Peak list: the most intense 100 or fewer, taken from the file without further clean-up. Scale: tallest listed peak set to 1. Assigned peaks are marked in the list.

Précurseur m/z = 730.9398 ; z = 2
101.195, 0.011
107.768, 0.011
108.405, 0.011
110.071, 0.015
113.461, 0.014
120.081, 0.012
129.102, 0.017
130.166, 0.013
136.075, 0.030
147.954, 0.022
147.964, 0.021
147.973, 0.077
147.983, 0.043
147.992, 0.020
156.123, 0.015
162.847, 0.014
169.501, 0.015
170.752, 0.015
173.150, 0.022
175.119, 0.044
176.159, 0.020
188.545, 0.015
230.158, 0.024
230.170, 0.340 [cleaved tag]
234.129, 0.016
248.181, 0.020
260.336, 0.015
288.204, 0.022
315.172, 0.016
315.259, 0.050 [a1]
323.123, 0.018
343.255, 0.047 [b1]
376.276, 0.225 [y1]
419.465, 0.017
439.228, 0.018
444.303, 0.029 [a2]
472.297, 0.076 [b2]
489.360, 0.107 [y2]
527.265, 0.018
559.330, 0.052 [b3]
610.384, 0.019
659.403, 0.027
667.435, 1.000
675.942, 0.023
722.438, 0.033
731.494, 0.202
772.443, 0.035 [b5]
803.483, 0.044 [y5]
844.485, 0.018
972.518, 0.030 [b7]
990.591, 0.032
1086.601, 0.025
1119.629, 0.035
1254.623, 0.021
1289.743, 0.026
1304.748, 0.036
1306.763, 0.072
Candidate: [TMT6plex]-LESVNAELK[TMT6plex] (prob. 99%)
PTMs: a TMT 6/10/11-plex tag on the N-terminus and a TMT 6/10/11-plex tag on K9
Elemental formula: C59[13C]8H115N13[15N]2O20
Matched intensity: 32%
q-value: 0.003
Order not fixed by the main ion series: A6-E7

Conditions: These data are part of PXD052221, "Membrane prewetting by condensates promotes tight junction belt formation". Material from Canis lupus familiaris was analysed. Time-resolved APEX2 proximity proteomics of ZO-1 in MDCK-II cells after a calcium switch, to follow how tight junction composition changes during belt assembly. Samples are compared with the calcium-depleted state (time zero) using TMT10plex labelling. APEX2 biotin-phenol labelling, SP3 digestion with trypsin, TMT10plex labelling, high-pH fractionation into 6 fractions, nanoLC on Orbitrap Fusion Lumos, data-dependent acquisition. Sample details: strain: MDCK-II. Proteins were proteolysed with trypsin. The data come from Orbitrap Fusion Lumos.